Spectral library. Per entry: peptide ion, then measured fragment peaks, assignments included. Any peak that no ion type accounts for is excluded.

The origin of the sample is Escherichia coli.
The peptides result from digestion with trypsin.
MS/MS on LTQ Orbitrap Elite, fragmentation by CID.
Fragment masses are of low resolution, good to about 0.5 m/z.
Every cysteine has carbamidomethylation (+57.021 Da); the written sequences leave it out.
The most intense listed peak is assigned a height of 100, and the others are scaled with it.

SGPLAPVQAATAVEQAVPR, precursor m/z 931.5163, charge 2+
1590.72: 11 [b17]
1437.71: 63 [y14 13C]
1436.71: 100 [y14]
1113.71: 13 [y11 13C]
1112.59: 15 [y11]
1041.57: 30 [y10]
970.66: 33 [y9]
952.57: 12 [y9-H2O]
892.33: 13 [b10]
869.33: 18 [y8]
821.58: 17 [b9]
798.49: 17 [y7]
699.54: 16 [y6]
622.24: 10 [b7]
570.36: 9 [y5]
426.12: 41 [b5]
408.08: 23 [b5-H2O]
398.20: 10 [a5]
272.16: 16 [y2]
Chance of being right: 0.99

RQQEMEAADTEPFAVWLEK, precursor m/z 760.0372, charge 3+
990.45: 71 [y8 13C]
989.46: 100 [y8]
944.47: 10 [b8]
936.37: 6 [b16-H2O(2+)]
852.37: 7 [b15(2+)]
802.40: 8 [b6]
745.41: 16 [y6]
674.43: 16 [y5]
636.40: 7 [b11-H2O(2+)]
580.69: 6 [b10(2+)]
576.32: 7 [y4 13C]
575.28: 48 [y4]
557.31: 9 [y4-H2O]
495.32: 15 [y8(2+)]
413.22: 13 [b3]
389.24: 17 [y3]
372.23: 7 [y3-NH3]
Chance of being right: 0.99

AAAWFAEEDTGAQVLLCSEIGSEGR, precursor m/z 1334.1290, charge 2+
1920.85: 12 [y18 or b18]
1792.63: 15 [y17 13C]
1791.78: 12 [y17]
1674.87: 13 [b16 13C]
1673.76: 32 [b16]
1576.80: 14 [y15 13C]
1575.72: 39 [y15]
1561.59: 18 [b15 13C]
1560.64: 29 [b15]
1519.67: 10 [y14 13C]
1518.65: 17 [y14]
1447.65: 54 [y13 or b14]
1430.76: 12 [y13-NH3 or b14-NH3]
1320.64: 20 [y12 13C]
1319.63: 32 [y12]
1220.58: 100 [y11 or b12]
1202.44: 12 [b12-H2O or y11-H2O]
1108.53: 35 [y10 13C]
1107.51: 83 [y10]
995.44: 41 [y9 13C]
994.39: 94 [y9]
835.29: 20 [y8 13C]
834.30: 41 [y8]
747.38: 17 [y7 or b7]
618.43: 23 [y6 or b6]
505.31: 26 [y5]
Chance of being right: 0.99

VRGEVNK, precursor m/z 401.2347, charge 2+
655.17: 73 [b6]
546.30: 14 [y5]
542.14: 18 [b5 13C]
541.20: 76 [b5]
442.16: 71 [b4]
360.13: 29 [y3]
261.01: 29 [y2]
256.06: 15 [b2]
239.02: 27 [b2-NH3]
146.93: 62 [y1]
128.90: 100 [y1-H2O]
Chance of being right: 0.90